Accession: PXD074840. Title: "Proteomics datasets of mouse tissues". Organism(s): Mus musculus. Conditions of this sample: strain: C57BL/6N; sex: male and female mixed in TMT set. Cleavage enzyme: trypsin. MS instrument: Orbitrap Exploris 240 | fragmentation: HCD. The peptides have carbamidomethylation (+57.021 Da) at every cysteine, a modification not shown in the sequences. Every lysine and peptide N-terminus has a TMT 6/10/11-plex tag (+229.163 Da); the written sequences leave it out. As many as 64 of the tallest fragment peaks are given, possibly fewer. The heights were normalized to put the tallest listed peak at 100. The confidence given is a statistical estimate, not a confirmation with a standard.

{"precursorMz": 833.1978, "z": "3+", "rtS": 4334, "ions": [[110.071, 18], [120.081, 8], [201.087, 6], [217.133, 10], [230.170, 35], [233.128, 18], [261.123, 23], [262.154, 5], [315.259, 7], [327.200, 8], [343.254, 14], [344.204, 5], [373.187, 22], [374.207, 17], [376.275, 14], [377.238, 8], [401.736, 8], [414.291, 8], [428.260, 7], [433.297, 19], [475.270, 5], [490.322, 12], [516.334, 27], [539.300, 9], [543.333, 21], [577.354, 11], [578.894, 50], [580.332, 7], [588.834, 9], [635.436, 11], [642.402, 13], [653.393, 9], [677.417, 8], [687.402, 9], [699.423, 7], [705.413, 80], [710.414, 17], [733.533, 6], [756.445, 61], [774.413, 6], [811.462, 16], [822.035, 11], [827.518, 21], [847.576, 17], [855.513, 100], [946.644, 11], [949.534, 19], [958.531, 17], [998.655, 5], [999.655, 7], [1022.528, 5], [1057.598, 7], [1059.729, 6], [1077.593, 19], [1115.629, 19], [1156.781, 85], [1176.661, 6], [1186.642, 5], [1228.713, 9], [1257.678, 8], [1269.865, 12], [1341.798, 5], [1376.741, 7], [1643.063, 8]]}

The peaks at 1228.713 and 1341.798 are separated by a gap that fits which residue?
The residue matching the gap of 113.085 is leucine or isoleucine (L/I), residue mass 113.084.

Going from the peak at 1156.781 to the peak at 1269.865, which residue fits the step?
Measured gap 113.084 versus residue mass 113.084: a match to leucine or isoleucine (L/I).

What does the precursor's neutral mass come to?
The value is 2496.572 Da, the product of (m/z − 1.00728) and 3.

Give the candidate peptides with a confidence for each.
IAEVGGVPYLLPLVNKK
ID confidence: 99%

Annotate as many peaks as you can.
855.513 (b7), 1156.781 (y6), 756.445 (b6), 578.894 (y6++), 230.170 (whole tag), 261.123 (internal-PY), 543.333 (b3), 827.518 (prec-NH3+++), 1115.629 (b9), 233.128 (internal-PY-CO), 847.576 (y3), 374.207 (internal-PYL), 376.275 (y1), 343.254 (b1), 642.402 (b4), 1269.865 (y7), 635.436 (y7++), 822.035 (y10++), 946.644 (y4), 1228.713 (b10), 1643.063 (y10), 414.291 (b2), 327.200 (internal-LVN), 315.259 (a1), 699.423 (b5), 1059.729 (y5), 733.533 (y2), 201.087 (internal-AE), 1341.798 (b11)
Another precursor seems to contribute: FLSQPFQVAEVFTGHM[Oxidation]GK, charge 3, m/z 833.12; its peaks: 433.297 (y2), 490.322 (b2), 577.354 (b3), 580.332 (y3), 705.413 (b4), 774.413 (y5), 949.534 (b6), 1022.528 (y7), 1077.593 (b7), 1176.661 (b8), 1376.741 (b10)